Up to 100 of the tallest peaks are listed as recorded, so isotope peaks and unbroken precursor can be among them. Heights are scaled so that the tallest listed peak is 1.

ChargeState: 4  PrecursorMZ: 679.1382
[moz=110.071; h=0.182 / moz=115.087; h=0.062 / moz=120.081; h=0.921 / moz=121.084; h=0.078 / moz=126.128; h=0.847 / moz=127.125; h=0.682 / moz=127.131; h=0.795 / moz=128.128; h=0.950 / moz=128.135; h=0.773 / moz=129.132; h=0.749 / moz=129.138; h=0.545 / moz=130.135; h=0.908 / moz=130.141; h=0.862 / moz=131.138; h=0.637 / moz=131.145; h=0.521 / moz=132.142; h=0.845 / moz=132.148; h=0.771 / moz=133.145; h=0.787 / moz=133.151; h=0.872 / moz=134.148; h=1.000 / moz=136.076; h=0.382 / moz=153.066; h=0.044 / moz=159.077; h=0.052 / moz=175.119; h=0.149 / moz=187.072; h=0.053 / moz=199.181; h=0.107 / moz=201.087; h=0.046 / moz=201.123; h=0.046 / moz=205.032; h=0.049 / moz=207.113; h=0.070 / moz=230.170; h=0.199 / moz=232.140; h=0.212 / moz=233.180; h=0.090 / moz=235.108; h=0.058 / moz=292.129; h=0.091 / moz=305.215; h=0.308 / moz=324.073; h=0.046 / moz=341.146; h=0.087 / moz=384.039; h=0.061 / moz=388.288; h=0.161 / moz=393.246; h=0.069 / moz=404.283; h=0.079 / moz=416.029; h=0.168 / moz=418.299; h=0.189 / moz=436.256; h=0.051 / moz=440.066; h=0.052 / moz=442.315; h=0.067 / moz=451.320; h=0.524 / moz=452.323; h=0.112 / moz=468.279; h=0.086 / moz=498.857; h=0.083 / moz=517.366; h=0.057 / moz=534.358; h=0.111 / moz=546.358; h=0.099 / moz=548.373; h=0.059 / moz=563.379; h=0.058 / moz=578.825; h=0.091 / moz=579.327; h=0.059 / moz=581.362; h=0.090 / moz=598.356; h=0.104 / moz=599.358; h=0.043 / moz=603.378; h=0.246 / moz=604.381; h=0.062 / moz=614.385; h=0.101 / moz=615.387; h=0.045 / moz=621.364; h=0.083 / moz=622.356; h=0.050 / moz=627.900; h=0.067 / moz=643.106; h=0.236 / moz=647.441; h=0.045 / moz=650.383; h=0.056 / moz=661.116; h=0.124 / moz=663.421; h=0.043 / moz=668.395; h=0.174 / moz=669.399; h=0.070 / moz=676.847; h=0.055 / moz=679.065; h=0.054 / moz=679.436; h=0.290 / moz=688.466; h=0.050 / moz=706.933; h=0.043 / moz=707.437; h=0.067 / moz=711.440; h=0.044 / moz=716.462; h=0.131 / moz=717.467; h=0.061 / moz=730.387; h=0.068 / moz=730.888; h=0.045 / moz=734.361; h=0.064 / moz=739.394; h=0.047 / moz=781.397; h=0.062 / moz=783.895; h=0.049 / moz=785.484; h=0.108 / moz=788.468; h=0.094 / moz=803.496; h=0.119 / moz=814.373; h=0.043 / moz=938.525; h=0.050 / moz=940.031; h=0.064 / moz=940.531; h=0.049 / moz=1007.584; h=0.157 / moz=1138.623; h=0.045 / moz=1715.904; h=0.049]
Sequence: (tmtpro)-LQGISFGMYSAEELK(tmtpro)K(tmtpro)
Confidence in the match: confident
Competing matches: none found
Modified residues: a TMTpro tag on the N-terminus, a TMTpro tag on K15 and a TMTpro tag on K16; Bonds covered: 14 of 15; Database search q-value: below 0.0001; Measured neutral mass: 2712.524 Da; Stretches of unproven order: F6-G7
Fragment assignments:
y1: 451.32
y2 2+: 442.32
y3 2+: 498.86
y4 2+: 563.38
y5 2+: 627.90
y6 2+: 663.42
y7 2+: 706.93
y8 2+: 788.47
b1: 418.30
b2: 546.36
b3: 603.38
b4: 716.46
b5: 803.50
b7: 1007.58
b8: 1138.62
b5-H2O: 785.48
a4: 688.47
internal-SFG: 292.13
imm(F): 120.08
imm(Y): 136.08
whole tag: 305.22
tag reporter: 126.13
tag reporter: 127.13
tag reporter: 127.13
tag reporter: 128.13
tag reporter: 128.14
tag reporter: 129.13
tag reporter: 129.14
tag reporter: 130.14
tag reporter: 130.14
tag reporter: 131.14
tag reporter: 131.15
tag reporter: 132.14
tag reporter: 132.15
tag reporter: 133.15
tag reporter: 133.15
tag reporter: 134.15
imm(F) M+1: 121.08
y1 M+1: 452.32
b3 M+1: 604.38
y7 2+ M+1: 707.44
b4 M+1: 717.47

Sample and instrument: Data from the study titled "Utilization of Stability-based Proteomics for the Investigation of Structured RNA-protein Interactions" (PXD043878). The sample was obtained from Homo sapiens. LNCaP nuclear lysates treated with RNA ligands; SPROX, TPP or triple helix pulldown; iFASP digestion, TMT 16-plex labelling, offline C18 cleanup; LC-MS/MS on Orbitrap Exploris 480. Conditions of this sample: strain: LNCaP; material: nuclear lysate. Proteolysis was carried out with trypsin. Instrument and fragmentation method: Orbitrap Exploris 480, HCD.